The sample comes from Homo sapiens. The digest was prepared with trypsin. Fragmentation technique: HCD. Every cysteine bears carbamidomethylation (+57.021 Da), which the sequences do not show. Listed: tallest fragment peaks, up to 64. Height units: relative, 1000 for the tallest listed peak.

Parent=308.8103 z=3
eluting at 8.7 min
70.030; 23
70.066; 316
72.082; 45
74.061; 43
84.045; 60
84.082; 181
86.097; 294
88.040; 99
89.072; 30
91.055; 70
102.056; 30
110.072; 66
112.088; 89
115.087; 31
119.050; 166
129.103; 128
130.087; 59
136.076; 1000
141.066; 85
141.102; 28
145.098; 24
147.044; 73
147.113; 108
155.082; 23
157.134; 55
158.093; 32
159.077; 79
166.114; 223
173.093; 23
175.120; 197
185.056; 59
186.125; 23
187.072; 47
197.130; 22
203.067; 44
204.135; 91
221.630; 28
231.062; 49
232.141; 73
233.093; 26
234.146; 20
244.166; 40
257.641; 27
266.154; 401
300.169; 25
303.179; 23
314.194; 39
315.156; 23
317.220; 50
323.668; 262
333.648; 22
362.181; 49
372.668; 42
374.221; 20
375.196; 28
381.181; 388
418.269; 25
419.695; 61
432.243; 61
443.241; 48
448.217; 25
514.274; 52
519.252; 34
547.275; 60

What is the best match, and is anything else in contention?
YDDAERR (99%)

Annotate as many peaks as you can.
84.045 [Imm-E-H2O], 88.040 [Imm-D], 102.056 [Imm-E], 112.088 [Imm-R-NH3], 136.076 [Imm-Y], 158.093 [y1-NH3], 159.077 [int(DA-CO)], 166.114 [y2++], 175.120 [y1], 187.072 [int(DA)], 203.067 [int(DD-CO)], 221.630 [y3-H2O++], 231.062 [int(DD)], 257.641 [y4-NH3++], 266.154 [y4++], 314.194 [y2-NH3], 315.156 [y5-NH3++], 323.668 [y5++], 372.668 [y6-NH3++], 381.181 [y6++], 443.241 [y3-NH3], 514.274 [y4-NH3]